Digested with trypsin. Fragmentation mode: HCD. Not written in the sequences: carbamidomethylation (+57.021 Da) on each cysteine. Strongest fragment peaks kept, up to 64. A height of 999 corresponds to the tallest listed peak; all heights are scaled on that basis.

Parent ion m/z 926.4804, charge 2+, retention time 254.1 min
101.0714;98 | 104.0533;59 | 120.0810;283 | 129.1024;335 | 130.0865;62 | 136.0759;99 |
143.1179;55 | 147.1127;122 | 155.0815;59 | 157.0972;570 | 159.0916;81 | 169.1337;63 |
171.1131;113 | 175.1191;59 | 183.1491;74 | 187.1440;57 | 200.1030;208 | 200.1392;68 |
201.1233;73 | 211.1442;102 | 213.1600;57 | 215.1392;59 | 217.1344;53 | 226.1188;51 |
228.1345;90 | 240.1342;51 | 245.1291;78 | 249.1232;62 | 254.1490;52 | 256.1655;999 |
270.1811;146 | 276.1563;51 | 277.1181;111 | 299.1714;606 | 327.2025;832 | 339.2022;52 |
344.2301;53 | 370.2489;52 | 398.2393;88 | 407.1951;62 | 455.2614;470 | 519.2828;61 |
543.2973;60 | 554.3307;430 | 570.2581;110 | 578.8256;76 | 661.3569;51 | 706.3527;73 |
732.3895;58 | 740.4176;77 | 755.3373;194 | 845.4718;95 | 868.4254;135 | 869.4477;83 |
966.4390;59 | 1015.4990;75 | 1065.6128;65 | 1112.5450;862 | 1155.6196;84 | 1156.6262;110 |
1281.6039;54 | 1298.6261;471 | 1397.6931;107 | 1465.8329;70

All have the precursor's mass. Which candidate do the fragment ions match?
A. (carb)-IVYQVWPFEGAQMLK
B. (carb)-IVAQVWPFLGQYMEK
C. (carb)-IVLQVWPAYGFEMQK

B fits best. b and y ions with a match: 3 for A, 15 for B and 3 for C.

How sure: 99%
Explained peaks: 256.1655 -> b2, 1112.5450 -> y9, 327.2025 -> b3, 299.1714 -> internal VAQ, 157.0972 -> b1, 1298.6261 -> y10, 455.2614 -> b4, 554.3307 -> b5, 129.1024 -> a1, 120.0810 -> imm F, 200.1030 -> internal AQ, 755.3373 -> y6, 868.4254 -> y7, 147.1127 -> y1, 171.1131 -> internal VA, 570.2581 -> y4, 1397.6931 -> y11, 136.0759 -> imm Y, 101.0714 -> imm Q, 228.1345 -> internal QV, 398.2393 -> internal VAQV, 159.0916 -> imm W, 245.1291 -> internal PF, 1015.4990 -> y8, 706.3527 -> internal PFLGQY, 200.1392 -> internal QV-CO, 130.0865 -> y1-NH3, 407.1951 -> y3, 104.0533 -> imm M, 143.1179 -> internal VA-CO, 1281.6039 -> y10-NH3, 217.1344 -> internal PF-CO, 276.1563 -> y2